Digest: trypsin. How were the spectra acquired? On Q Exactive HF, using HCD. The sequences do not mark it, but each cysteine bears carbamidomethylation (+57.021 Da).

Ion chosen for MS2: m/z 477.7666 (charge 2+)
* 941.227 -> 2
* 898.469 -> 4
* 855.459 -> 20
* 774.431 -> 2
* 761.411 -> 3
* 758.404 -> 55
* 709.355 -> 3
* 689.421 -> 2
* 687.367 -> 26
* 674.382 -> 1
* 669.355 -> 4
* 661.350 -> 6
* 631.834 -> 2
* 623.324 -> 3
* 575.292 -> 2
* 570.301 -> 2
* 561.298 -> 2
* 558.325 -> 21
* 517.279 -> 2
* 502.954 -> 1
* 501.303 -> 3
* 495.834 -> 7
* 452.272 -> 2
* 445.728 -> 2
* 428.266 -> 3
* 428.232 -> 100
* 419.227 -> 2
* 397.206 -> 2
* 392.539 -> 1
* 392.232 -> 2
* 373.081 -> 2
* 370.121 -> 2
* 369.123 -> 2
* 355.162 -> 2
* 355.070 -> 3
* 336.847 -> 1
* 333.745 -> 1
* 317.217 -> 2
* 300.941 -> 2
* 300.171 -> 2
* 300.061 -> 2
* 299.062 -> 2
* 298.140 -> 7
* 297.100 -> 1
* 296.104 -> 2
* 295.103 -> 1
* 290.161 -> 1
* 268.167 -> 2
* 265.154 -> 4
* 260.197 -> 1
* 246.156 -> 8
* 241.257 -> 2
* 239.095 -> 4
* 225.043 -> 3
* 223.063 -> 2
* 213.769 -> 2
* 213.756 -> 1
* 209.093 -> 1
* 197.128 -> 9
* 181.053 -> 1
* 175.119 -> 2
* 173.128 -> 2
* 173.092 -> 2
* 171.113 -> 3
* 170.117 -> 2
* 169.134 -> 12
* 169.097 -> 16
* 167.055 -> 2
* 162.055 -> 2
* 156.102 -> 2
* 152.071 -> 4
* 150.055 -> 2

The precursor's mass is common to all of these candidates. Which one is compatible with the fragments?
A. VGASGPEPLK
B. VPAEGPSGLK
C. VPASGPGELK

Option B. Looking at matched b and y ions, we get 3 for A, 11 for B and 7 for C.

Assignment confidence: 99%
Identified fragments: 260.20 -> y2; 317.22 -> y3; 501.30 -> y5; 558.33 -> y6; 687.37 -> y7; 758.40 -> y8; 855.46 -> y9; 428.23 -> y9(2+); 197.13 -> b2; 268.17 -> b3; 397.21 -> b4; 669.36 -> y7-H2O; 419.23 -> y9-H2O(2+); 169.13 -> a2; 169.10 -> int. PA; 171.11 -> int. GL; 298.14 -> int. PAE; 355.16 -> int. PAEG